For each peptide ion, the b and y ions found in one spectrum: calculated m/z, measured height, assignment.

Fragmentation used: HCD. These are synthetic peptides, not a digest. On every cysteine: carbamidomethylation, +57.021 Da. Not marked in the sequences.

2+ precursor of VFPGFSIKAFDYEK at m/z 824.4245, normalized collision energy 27
x=147.1128 | intensity=2 | assignment=y1;
x=247.1441 | intensity=4 | assignment=b2;
x=439.2187 | intensity=4 | assignment=y3;
x=624.3190 | intensity=1 | assignment=y10^2+;
x=652.8297 | intensity=2 | assignment=y11^2+;
x=701.3561 | intensity=100 | assignment=y12^2+;
x=772.3512 | intensity=3 | assignment=y6;
x=774.8903 | intensity=9 | assignment=y13^2+;
x=900.4462 | intensity=4 | assignment=y7;
x=1013.5302 | intensity=1 | assignment=y8;
x=1100.5623 | intensity=4 | assignment=y9;
x=1247.6306 | intensity=1 | assignment=y10;
x=1304.6521 | intensity=2 | assignment=y11;
x=1401.7048 | intensity=11 | assignment=y12

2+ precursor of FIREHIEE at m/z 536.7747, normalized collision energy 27
x=148.0604 | intensity=6 | assignment=y1;
x=261.1598 | intensity=2 | assignment=b2;
x=277.1030 | intensity=15 | assignment=y2;
x=342.1848 | intensity=23 | assignment=b5^2+;
x=390.1871 | intensity=6 | assignment=y3;
x=398.7269 | intensity=31 | assignment=b6^2+;
x=406.6985 | intensity=2 | assignment=y6^2+;
x=417.2609 | intensity=3 | assignment=b3;
x=463.2481 | intensity=100 | assignment=b7^2+;
x=527.2460 | intensity=1 | assignment=y4;
x=546.3035 | intensity=4 | assignment=b4;
x=683.3624 | intensity=83 | assignment=b5;
x=796.4464 | intensity=49 | assignment=b6;
x=812.3897 | intensity=14 | assignment=y6;
x=925.4738 | intensity=8 | assignment=y7

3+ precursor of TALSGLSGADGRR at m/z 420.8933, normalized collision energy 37
x=173.0921 | intensity=83 | assignment=b2;
x=175.1190 | intensity=80 | assignment=y1;
x=194.6244 | intensity=41 | assignment=y3^2+;
x=252.1379 | intensity=3 | assignment=y4^2+;
x=286.1761 | intensity=3 | assignment=b3;
x=287.6564 | intensity=4 | assignment=y5^2+;
x=316.1672 | intensity=10 | assignment=y6^2+;
x=331.2201 | intensity=3 | assignment=y2;
x=359.6832 | intensity=35 | assignment=y7^2+;
x=388.2415 | intensity=32 | assignment=y3;
x=416.2252 | intensity=17 | assignment=y8^2+;
x=444.7359 | intensity=41 | assignment=y9^2+;
x=488.2520 | intensity=100 | assignment=y10^2+;
x=503.2685 | intensity=3 | assignment=y4;
x=544.7940 | intensity=33 | assignment=y11^2+;
x=574.3056 | intensity=2 | assignment=y5;
x=580.3126 | intensity=8 | assignment=y12^2+;
x=631.3270 | intensity=3 | assignment=y6;
x=718.3591 | intensity=3 | assignment=y7

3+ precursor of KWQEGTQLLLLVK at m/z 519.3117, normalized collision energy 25
x=147.1128 | intensity=15 | assignment=y1;
x=236.6783 | intensity=3 | assignment=y4^2+;
x=246.1812 | intensity=18 | assignment=y2;
x=286.6450 | intensity=2 | assignment=b4^2+;
x=315.1557 | intensity=3 | assignment=b5^2+;
x=349.7624 | intensity=11 | assignment=y6^2+;
x=359.2653 | intensity=23 | assignment=y3;
x=365.6796 | intensity=20 | assignment=b6^2+;
x=413.7917 | intensity=3 | assignment=y7^2+;
x=429.7089 | intensity=8 | assignment=b7^2+;
x=443.2401 | intensity=11 | assignment=b3;
x=472.3493 | intensity=54 | assignment=y4;
x=486.2509 | intensity=8 | assignment=b8^2+;
x=542.7929 | intensity=5 | assignment=b9^2+;
x=572.2827 | intensity=8 | assignment=b4;
x=585.4334 | intensity=90 | assignment=y5;
x=629.3042 | intensity=21 | assignment=b5;
x=698.5175 | intensity=100 | assignment=y6;
x=705.4112 | intensity=3 | assignment=b12^2+;
x=730.3519 | intensity=21 | assignment=b6;
x=826.5760 | intensity=36 | assignment=y7;
x=858.4105 | intensity=34 | assignment=b7;
x=971.4945 | intensity=16 | assignment=b8